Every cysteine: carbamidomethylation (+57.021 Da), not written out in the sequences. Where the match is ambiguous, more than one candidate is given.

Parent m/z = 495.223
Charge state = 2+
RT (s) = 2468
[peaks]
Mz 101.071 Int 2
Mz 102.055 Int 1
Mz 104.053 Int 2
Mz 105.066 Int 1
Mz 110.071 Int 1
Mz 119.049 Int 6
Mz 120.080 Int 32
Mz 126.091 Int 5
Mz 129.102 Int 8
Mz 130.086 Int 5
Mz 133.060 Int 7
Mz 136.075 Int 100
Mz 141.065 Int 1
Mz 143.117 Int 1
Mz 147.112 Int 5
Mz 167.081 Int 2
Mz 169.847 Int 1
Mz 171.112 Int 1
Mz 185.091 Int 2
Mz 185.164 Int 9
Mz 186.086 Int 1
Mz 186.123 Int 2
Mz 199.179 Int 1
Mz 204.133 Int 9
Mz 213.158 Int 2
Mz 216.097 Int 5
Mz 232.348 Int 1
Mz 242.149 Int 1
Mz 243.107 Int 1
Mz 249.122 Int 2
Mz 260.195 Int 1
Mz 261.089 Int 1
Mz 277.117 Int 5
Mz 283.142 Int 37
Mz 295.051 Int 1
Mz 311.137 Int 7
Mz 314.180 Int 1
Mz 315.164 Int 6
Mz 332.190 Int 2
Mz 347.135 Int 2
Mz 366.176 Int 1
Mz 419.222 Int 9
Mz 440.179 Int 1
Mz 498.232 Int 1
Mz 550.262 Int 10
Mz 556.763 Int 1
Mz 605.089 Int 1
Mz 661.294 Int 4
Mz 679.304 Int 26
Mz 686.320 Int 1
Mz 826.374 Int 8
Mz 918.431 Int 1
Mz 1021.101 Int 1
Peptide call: YFEMSQGK
Est. probability: 0.99
Alternative assignments: -
Mods: none
Formula: C44H64N10O14S
Monoisotopic mass: 988.4324 Da
Cleavages seen: 7 of 7
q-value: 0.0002
From protein: Prion-like-, putative (Bma-ketn-1, A0A4E9FQM8)
Protein positions: 4718-4725
Organism: Brugia malayi
Stretches of unproven order: none
Explained peaks: 147.112: y1+; 204.133: y2+; 332.190: y3+; 419.222: y4+; 550.262: y5+; 679.304: y6+; 826.374: y7+; 311.137: b2+; 440.179: b3+; 129.102: y1-H2O+; 130.086: y1-NH3+; 186.123: y2-H2O+; 314.180: y3-H2O+; 315.164: y3-NH3+; 661.294: y6-H2O+; 283.142: a2+; 186.086: internal QG; 216.097: internal SQ; 249.122: internal FE-CO; 261.089: internal EM; 277.117: internal FE; 347.135: internal MSQ; 101.071: Q immonium; 102.055: E immonium; 104.053: M immonium; 120.080: F immonium; 136.075: Y immonium

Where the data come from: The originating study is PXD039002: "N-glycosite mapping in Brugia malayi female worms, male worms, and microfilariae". In terms of species, the sample is from Brugia malayi. The sample: material: whole worms; time: adult female; treatment: PNGase F deglycosylation in 18O water; extract: total tryptic peptides (no enrichment). The digest was prepared with trypsin. Note that the data were acquired on Q Exactive with HCD fragmentation.